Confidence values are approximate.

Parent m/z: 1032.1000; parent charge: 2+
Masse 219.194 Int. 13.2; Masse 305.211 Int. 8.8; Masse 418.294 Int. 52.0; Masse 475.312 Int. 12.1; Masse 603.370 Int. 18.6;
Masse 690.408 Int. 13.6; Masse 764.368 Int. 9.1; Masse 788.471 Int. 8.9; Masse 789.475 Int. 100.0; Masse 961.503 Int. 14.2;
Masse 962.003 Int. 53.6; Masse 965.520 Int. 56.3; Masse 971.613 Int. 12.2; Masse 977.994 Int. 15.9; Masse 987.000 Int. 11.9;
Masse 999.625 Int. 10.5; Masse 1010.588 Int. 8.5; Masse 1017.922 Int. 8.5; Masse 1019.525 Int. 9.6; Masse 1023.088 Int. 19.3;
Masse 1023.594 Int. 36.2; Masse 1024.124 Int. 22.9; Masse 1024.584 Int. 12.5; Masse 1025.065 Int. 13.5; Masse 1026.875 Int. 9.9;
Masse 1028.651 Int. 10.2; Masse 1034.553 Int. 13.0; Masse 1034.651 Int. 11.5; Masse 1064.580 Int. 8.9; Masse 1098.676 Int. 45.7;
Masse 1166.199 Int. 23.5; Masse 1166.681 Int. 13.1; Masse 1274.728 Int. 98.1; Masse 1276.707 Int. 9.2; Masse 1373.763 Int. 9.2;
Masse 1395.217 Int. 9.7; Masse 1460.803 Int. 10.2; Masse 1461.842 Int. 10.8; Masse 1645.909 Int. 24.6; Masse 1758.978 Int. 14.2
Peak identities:
965.520: y8
1064.580: y9 +V
1274.728: y11 +PI
1460.803: y13 +SV
1645.909: y15 +GQ
418.294: b1 +(+304.21)-I
475.312: b2 +G
603.370: b3 +Q
690.408: b4 +S
789.475: b5 +V
999.625: b7 +PI
1098.676: b8 +V
971.613: a7
1023.088: prec-H2O 2+
1023.594: prec-NH3 2+
305.211: tag ion
Sequences that fit:
* (+304.21)-IGQSVPIVPVGLNYFR (confidence 90%)
Theoretical neutral mass: 2062.1882 Da | Mass error: -1.3 ppm | Explained intensity: 61% | Protein: Glycerol-3-phosphate o-acyltransferase (GPT1, B7G3Q6) | Protein positions: 189-204 | Species: Phaeodactylum tricornutum

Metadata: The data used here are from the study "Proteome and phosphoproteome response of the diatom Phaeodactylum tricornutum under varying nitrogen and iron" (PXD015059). The sample originates from Phaeodactylum tricornutum. Recorded for this sample: material: cells. The enzyme used for digestion was trypsin. Acquisition instrument: LTQ Orbitrap Velos.